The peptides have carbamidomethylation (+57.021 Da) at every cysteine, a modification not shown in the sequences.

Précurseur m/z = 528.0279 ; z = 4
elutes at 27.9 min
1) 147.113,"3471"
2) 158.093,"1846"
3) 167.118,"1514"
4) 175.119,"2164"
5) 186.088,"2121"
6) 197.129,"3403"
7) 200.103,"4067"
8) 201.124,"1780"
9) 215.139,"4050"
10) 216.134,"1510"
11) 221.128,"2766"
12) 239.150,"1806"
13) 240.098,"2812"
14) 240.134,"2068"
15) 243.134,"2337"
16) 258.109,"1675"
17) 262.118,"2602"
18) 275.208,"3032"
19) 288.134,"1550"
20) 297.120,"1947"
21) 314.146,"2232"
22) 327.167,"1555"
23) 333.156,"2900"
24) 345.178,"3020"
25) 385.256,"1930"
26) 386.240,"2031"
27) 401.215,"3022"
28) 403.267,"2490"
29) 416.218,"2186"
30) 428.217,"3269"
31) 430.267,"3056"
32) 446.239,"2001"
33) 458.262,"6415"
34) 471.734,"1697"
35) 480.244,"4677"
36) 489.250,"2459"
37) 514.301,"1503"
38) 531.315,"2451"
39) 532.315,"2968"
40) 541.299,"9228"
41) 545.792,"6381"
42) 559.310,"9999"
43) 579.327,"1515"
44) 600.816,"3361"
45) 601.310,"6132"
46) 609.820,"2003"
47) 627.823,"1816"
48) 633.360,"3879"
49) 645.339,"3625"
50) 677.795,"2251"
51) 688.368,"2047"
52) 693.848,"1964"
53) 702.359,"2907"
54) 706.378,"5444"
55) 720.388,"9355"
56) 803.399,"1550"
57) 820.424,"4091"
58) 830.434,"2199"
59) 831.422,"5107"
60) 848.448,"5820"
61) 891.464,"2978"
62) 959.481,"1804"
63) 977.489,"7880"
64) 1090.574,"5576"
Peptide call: KSEITFNAQLEQSTEQKK
Conf.: 0.99
Formula: C90H149N25O33; Theoretical neutral mass: 2108.0750 Da; Share of listed intensity explained: 86%; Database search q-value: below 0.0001; Observed mass: 2108.082 Da; Residues the ladder does not order: K1-S2
Marked peaks:
1) 147.113,"3471" "y1"
2) 158.093,"1846" "int. NA-CO"
3) 167.118,"1514" "unknown"
4) 175.119,"2164" "unknown"
5) 186.088,"2121" "int. NA"
6) 197.129,"3403" "int. IT-H2O"
7) 200.103,"4067" "int. AQ"
8) 201.124,"1780" "unknown"
9) 215.139,"4050" "int. IT"
10) 216.134,"1510" "b2"
11) 221.128,"2766" "unknown"
12) 239.150,"1806" "unknown"
13) 240.098,"2812" "int. EQ-H2O"
14) 240.134,"2068" "unknown"
15) 243.134,"2337" "int. EI"
16) 258.109,"1675" "int. EQ"
17) 262.118,"2602" "int. FN"
18) 275.208,"3032" "y2"
19) 288.134,"1550" "unknown"
20) 297.120,"1947" "unknown"
21) 314.146,"2232" "int. NAQ"
22) 327.167,"1555" "b3-H2O"
23) 333.156,"2900" "int. FNA"
24) 345.178,"3020" "b3"
25) 385.256,"1930" "y3-H2O"
26) 386.240,"2031" "y3-NH3"
27) 401.215,"3022" "unknown"
28) 403.267,"2490" "y3"
29) 416.218,"2186" "y7-NH3(2+)"
30) 428.217,"3269" "unknown"
31) 430.267,"3056" "a4"
32) 446.239,"2001" "b8(2+)"
33) 458.262,"6415" "b4"
34) 471.734,"1697" "unknown"
35) 480.244,"4677" "y8-H2O(2+)"
36) 489.250,"2459" "y8(2+)"
37) 514.301,"1503" "y4-H2O"
38) 531.315,"2451" "a5"
39) 532.315,"2968" "y4"
40) 541.299,"9228" "b5-H2O"
41) 545.792,"6381" "y9(2+)"
42) 559.310,"9999" "b5"
43) 579.327,"1515" "unknown"
44) 600.816,"3361" "y10-H2O(2+)"
45) 601.310,"6132" "y10-NH3(2+)"
46) 609.820,"2003" "y10(2+)"
47) 627.823,"1816" "unknown"
48) 633.360,"3879" "y5"
49) 645.339,"3625" "y11(2+)"
50) 677.795,"2251" "unknown"
51) 688.368,"2047" "b6-H2O"
52) 693.848,"1964" "y12-NH3(2+)"
53) 702.359,"2907" "y12(2+)"
54) 706.378,"5444" "b6"
55) 720.388,"9355" "y6"
56) 803.399,"1550" "b7-NH3"
57) 820.424,"4091" "b7"
58) 830.434,"2199" "y7-H2O"
59) 831.422,"5107" "y7-NH3"
60) 848.448,"5820" "y7"
61) 891.464,"2978" "b8"
62) 959.481,"1804" "y8-H2O"
63) 977.489,"7880" "y8"
64) 1090.574,"5576" "y9"

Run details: For digestion, trypsin was used. The fragments were produced by HCD.